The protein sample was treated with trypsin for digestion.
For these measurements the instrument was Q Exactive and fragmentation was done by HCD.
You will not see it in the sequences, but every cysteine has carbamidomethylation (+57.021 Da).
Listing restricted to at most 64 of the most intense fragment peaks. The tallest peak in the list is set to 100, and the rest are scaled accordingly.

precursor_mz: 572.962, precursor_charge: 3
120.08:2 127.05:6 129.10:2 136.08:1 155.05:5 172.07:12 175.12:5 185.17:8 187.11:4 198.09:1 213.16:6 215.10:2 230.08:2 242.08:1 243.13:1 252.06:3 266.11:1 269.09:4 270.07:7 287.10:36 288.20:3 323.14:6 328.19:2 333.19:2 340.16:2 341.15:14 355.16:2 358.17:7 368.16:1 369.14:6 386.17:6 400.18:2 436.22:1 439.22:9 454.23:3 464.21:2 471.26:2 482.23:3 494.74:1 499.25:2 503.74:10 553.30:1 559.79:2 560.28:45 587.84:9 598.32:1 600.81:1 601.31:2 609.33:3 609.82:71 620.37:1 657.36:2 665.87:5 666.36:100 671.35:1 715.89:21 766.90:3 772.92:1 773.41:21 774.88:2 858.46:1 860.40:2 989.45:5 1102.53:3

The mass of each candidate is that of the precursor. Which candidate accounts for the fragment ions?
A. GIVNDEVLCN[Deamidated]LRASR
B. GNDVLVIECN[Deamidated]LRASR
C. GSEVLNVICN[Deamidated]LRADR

Candidate B: GNDVLVIECN[Deamidated]LRASR. b and y ions matched to peaks: 5 for A, 14 for B and 1 for C.

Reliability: 0.95
Interpreted peaks: 155.05 b2-17; 172.07 b2; 175.12 y1; 185.17 int VL-28; 187.11 int DV-28; 213.16 int VL; 215.10 int DV; 230.08 int ND; 243.13 int IE; 269.09 b3-18; 270.07 b3-17; 287.10 b3; 328.19 int DVL; 333.19 y3; 358.17 a4; 368.16 b4-18; 369.14 b4-17; 386.17 b4; 439.22 y7^2; 471.26 a5; 482.23 b5-17; 494.74 y8-18^2; 499.25 b5; 503.74 y8^2; 560.28 y9^2; 598.32 b6; 600.81 y10-18^2; 601.31 y10-17^2; 609.82 y10^2; 657.36 y11-18^2; 666.36 y11^2; 715.89 y12^2; 773.41 y13^2; 860.40 y7-17; 989.45 y8-17; 1102.53 y9-17